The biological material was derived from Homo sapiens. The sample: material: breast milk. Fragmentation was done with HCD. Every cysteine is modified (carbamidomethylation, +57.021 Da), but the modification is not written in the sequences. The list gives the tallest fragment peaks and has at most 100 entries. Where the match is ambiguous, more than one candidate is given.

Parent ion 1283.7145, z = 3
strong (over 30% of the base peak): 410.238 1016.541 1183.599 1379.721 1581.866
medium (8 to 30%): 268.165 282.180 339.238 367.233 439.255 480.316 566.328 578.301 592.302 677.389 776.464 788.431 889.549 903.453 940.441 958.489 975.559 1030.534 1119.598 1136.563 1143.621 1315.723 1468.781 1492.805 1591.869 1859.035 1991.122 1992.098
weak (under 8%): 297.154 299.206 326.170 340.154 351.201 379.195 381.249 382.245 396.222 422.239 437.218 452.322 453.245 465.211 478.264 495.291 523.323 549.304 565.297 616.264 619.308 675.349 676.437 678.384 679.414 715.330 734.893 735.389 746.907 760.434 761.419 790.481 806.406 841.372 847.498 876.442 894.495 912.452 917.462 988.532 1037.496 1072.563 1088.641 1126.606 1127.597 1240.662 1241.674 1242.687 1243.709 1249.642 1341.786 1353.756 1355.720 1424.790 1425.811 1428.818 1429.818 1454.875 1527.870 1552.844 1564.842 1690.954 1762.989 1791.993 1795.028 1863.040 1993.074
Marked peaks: y5 619.308, y8 958.489, y10 1183.599, y10^2 592.302, y12 1379.721, y13 1492.805, y13^2 746.907, y14 1591.869, y15 1690.954, y17 1859.035, b3 326.170, b4 439.255, b8 903.453, b9 1016.541, b13 1468.781, b14 1581.866, b16 1791.993, b17 1863.040, b18 1991.122, y8-CH4SO 894.495, y10-CH4SO 1119.598, y12-CH4SO 1315.723, y14-CH4SO 1527.870, y17-CH4SO 1795.028, b14-NH3 1564.842, int(PAV) 268.165, int(PLA) 282.180, int(AQP) 297.154, int(PAVV) 367.233, int(QPAV) 396.222, int(PLAQ) 410.238, int(PVPQ) 422.239, int(LPQN) 453.245, int(PYGF) 465.211, int(PAVVL) 480.316, int(PQPEI) 565.297, int(PQNIL) 566.328, int(PEIM(ox)E) 616.264, int(PIPYGF) 675.349, int(PEIM(ox)EV) 715.330
Proposed peptide: VEPIPYGFLPQNILPLAQPAVVLPVPQPEIM(ox)EVPK
Confidence: 99%
Mods: oxidation on M31 | Theoretical neutral mass: 3848.1202 Da | Bond coverage: 16 of 34 | From protein: Beta-casein (CSN2, P05814) | Protein positions: 69-103